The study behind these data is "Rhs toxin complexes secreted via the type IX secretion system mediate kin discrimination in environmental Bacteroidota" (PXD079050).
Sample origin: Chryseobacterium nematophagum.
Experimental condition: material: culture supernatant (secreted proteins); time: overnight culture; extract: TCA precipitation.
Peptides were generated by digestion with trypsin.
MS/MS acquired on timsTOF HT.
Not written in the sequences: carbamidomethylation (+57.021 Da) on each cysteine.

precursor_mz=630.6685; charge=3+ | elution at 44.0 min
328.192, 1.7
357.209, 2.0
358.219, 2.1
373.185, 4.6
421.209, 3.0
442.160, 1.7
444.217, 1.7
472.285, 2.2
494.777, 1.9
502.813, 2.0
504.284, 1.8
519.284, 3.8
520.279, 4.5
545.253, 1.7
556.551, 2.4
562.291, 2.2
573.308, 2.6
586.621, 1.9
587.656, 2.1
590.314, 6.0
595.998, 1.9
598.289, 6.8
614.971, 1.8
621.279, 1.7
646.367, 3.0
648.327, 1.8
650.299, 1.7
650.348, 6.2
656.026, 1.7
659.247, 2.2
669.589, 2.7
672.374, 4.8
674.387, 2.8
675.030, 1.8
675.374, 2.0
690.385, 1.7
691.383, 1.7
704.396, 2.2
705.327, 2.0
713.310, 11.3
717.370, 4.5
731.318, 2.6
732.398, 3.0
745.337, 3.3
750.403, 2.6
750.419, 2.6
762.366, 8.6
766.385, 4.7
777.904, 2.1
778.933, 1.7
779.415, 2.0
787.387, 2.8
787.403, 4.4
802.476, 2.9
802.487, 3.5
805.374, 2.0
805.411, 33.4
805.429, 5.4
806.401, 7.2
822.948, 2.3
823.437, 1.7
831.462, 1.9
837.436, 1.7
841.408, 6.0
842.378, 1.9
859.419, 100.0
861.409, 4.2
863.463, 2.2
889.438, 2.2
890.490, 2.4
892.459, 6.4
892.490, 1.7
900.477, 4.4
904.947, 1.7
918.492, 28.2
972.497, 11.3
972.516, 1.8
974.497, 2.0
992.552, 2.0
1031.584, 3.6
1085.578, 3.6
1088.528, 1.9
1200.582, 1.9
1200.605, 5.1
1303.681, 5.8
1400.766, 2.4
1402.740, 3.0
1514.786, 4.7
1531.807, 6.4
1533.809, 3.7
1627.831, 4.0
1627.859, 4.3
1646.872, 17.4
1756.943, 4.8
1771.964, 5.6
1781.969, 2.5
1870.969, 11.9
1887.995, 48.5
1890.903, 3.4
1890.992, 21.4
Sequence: DKFSIVDIIPNEKEDK (prob. 0.99)
Molecular formula: C84H136N20O29; Precursor error: +2.9 ppm; Matched intensity: 51%; Backbone bonds with an ion: 10 of 15; Order taken from the database: D1-K2, F3-I5, E14-K16
Marked peaks: y7 at 859.419; b7 at 805.411; b8 at 918.492; y14 at 1646.872; internal PNEKED at 713.310; y8 at 972.497; y6 at 762.366; internal PNEKE at 598.289; y11^2 at 650.348; y7-H2O at 841.408; y10 at 1200.605; b6-H2O at 672.374; y15-H2O at 1756.943; b3-H2O at 373.185; b8-H2O at 900.477; b7-H2O at 787.403; y4 at 519.284; b9 at 1031.584; y9 at 1085.578; y6-NH3 at 745.337; y7-H2O^2 at 421.209; b13^2 at 750.403; b5-H2O at 573.308; y7-NH3 at 842.378; y5 at 648.327; b6 at 690.385
Apparently also in the isolation window: DKLEVLNNCKLDLWK/3 at m/z 630.00, with y5 at 674.387; y6 at 802.487; y10 at 1303.681; y12 at 1531.807